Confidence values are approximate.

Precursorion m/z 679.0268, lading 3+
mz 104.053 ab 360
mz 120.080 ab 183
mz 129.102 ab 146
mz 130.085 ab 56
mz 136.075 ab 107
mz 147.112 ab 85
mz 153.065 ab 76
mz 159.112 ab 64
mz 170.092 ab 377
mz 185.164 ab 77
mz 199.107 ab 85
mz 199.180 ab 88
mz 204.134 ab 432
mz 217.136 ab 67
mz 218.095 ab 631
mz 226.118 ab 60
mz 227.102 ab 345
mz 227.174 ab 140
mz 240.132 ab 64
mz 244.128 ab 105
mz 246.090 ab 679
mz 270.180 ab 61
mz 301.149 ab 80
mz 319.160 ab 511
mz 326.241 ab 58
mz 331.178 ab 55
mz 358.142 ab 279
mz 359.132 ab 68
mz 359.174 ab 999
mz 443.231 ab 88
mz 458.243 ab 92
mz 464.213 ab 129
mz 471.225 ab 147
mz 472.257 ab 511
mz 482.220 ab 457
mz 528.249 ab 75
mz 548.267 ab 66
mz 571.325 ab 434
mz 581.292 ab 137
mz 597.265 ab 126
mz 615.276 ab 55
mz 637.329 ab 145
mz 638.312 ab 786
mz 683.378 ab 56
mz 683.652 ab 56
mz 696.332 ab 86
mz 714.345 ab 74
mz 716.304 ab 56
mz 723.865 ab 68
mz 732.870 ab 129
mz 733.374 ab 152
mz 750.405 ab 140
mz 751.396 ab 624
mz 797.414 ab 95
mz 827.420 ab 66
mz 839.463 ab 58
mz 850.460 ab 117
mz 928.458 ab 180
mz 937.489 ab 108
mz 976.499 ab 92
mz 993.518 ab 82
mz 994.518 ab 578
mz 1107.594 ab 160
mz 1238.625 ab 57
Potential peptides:
1. NMIIVPEMIGSVIGVYN[Deamidated]GK (99%)
Molecular formula: C91H151N21O27S2
Calculated monoisotopic mass: 2034.0530 Da
Bond coverage: 16 of 18
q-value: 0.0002
Residues whose order the peaks leave open: N1-M2, P6-E7
Fragment assignments: 359.174 -> b3; 638.312 -> y6; 246.090 -> b2; 218.095 -> a2; 751.396 -> y7; 994.518 -> y10; 319.160 -> y3; 472.257 -> b4; 482.220 -> y4; 571.325 -> b5; 204.134 -> y2; 104.053 -> imm(M); 227.102 -> PE internal; 358.142 -> PEM internal; 928.458 -> b8; 1107.594 -> y11; 733.374 -> y14(2+) 13C; 471.225 -> PEMI internal; 129.102 -> y1-H2O; 227.174 -> II internal; 581.292 -> y5; 732.870 -> y14(2+); 464.213 -> y4-H2O; 850.460 -> y8; 937.489 -> y9; 136.075 -> imm(Y); 244.128 -> GSV internal; 797.414 -> b7; 976.499 -> y10-H2O; 199.180 -> II-CO internal; 147.112 -> y1; 199.107 -> PE-CO internal; 301.149 -> y3-H2O; 528.249 -> PEMIG internal; 723.865 -> y14-H2O(2+); 270.180 -> VIG internal; 226.118 -> GSV-H2O internal; 326.241 -> IIV internal; 130.085 -> y1-NH3; 331.178 -> a3; 615.276 -> PEMIGS internal

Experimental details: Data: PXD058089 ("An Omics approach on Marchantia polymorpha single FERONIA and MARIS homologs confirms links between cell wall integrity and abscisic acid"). Sampled organism(s): Marchantia polymorpha. Sample conditions: run type: fraction series; material: thallus with rhizoids; pooled conditions: Tak-1, Tak-2, Mpfer-1, Mpmri-1; extract: strong cation exchange fractionation; fraction: SCX fraction 5. Proteins were proteolysed with trypsin. Tandem mass spectra were obtained on Q Exactive Plus by means of HCD fragmentation.